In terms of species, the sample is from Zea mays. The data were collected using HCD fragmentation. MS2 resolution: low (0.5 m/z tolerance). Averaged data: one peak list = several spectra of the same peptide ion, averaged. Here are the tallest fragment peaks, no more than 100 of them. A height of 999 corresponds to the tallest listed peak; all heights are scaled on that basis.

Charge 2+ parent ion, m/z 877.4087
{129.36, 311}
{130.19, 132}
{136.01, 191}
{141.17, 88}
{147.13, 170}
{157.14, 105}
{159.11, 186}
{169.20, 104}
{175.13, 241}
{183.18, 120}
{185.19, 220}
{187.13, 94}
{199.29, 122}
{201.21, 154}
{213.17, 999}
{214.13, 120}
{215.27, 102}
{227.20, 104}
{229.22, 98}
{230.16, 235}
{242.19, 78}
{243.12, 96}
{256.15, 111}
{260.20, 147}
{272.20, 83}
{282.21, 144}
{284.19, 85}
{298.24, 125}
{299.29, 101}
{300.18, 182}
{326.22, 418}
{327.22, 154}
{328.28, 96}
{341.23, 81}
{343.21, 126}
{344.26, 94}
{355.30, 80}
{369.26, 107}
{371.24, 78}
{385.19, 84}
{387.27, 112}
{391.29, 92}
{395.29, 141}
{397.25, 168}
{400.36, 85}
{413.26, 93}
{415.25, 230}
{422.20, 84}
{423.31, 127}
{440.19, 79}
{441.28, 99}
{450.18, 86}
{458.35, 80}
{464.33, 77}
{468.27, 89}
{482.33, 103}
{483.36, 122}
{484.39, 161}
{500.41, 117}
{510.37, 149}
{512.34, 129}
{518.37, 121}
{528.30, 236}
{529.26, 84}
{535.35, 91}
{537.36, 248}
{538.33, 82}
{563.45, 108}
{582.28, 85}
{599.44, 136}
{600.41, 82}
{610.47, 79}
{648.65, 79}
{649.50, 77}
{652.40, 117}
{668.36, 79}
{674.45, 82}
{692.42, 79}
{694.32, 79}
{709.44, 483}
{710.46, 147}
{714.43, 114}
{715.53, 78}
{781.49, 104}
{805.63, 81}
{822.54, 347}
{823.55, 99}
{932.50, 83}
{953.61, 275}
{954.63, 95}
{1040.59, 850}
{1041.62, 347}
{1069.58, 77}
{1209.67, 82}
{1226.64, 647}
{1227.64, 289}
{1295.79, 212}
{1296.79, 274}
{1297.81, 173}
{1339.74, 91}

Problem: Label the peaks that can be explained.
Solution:
ion	m/z
y9	1040.59
y10	1226.64
y6	709.44
y7	822.54
y9 isotope	1041.62
y10 isotope	1227.64
y8	953.61
y4	537.36
a2	175.13
b5	528.30
b4	415.25
b2-H2O	185.19
Y immonium	136.01
W immonium	159.11
b3	300.18
y1	147.13
b4-H2O	397.25
b5-H2O	510.37
y2	260.20
y6 isotope	710.46
b3-H2O	282.21
y3	423.31
y5	652.40
b6	714.43
a4	387.27
y7 isotope	823.55
y8 isotope	954.63
y11	1339.74
b5 isotope	529.26
b8	932.50
a3	272.20
y4 isotope	538.33
y10-NH3	1209.67
y6-NH3	692.42
y2-H2O	242.19

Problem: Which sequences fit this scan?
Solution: DSPDLWSMIGDNYLK 99%

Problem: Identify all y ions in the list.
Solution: y1, y2, y3, y4, y5, y6, y7, y8, y9, y10 and y11.

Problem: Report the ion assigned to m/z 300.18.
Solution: The peak at m/z 300.18 is b3: the first 3 residues (DSP), charge 1+.

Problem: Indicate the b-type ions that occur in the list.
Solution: b3, b4, b5, b6 and b8.